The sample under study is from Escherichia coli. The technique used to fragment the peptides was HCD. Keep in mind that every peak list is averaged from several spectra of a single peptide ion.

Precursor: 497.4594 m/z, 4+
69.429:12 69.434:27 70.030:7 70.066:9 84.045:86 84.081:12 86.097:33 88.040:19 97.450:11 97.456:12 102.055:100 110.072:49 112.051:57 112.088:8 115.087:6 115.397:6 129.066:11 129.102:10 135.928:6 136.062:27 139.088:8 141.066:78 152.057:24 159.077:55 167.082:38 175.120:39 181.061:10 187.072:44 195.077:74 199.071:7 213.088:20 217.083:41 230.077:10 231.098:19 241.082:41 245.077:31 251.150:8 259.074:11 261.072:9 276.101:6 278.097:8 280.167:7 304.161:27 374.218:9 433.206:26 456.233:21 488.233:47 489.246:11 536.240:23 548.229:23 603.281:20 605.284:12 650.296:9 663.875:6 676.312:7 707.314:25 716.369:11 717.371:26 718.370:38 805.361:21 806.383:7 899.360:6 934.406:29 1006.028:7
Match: ADEEENN[+0.9840]LHEEKDEER, medium or ADEEEN[+0.9840]NLHEEKDEER, very low
The doubt is over which residue is modified.
From protein: Formate dehydrogenase-O iron-sulfur subunit (fdoH, P0AAJ5)
Position in protein: 284-299
Species: Escherichia coli
Explained peaks under the best match:
175.120 → y1
304.161 → y2
433.206 → y3
548.229 → y4
676.312 → y5
805.361 → y6
934.406 → y7
536.240 → y8 2+
650.296 → y10 2+
707.314 → y11 2+
187.072 → b2
159.077 → a2
84.045 → immonium E-H2O
84.081 → immonium K-NH3
86.097 → immonium L/I
88.040 → immonium D
102.055 → immonium E
110.072 → immonium H
112.088 → immonium R-NH3